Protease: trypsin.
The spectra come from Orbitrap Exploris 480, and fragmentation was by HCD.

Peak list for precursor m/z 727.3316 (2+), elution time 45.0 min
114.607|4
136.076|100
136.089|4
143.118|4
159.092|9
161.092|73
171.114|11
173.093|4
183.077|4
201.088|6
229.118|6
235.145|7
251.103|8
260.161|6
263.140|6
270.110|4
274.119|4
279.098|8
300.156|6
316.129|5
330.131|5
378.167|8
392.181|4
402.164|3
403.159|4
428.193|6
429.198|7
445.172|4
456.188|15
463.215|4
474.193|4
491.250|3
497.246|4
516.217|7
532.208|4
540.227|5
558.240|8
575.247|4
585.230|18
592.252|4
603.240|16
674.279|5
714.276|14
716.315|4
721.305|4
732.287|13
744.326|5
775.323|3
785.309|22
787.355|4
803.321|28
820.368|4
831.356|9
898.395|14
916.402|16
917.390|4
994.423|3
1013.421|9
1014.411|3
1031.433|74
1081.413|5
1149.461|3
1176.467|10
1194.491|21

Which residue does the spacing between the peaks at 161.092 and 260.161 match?
A residue mass of 99.068, that of valine (V), matches the observed gap of 99.069.

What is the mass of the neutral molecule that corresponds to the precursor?
The value is 1452.649 Da, the product of (m/z − 1.00728) and 2.

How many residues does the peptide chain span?
Length: 13 residues.

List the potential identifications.
1. EASWEEALDYVAA	high

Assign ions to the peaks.
136.08 immonium Y; 143.12 internal VA-CO; 159.09 immonium W; 161.09 y2+; 171.11 internal VA; 173.09 a2+; 183.08 b2-H2O+; 201.09 b2+; 229.12 internal LD; 235.15 internal YV-CO; 251.10 internal DY-CO; 260.16 y3+; 263.14 internal YV; 270.11 b3-H2O+; 274.12 internal SW; 279.10 internal DY; 300.16 internal ALD; 316.13 internal WE; 330.13 internal EEA; 378.17 internal DYV; 392.18 internal LDY; 403.16 internal SWE; 429.20 internal EALD; 445.17 internal WEE; 456.19 b4-H2O+; 463.22 internal ALDY; 474.19 b4+; 491.25 internal LDYV; 575.25 a5+; 585.23 b5-H2O+; 603.24 b5+; 714.28 b6-H2O+; 732.29 b6+; 775.32 a7+; 785.31 b7-H2O+; 803.32 b7+; 898.40 b8-H2O+; 916.40 b8+; 1013.42 b9-H2O+; 1031.43 b9+; 1176.47 b10-H2O+; 1194.49 b10+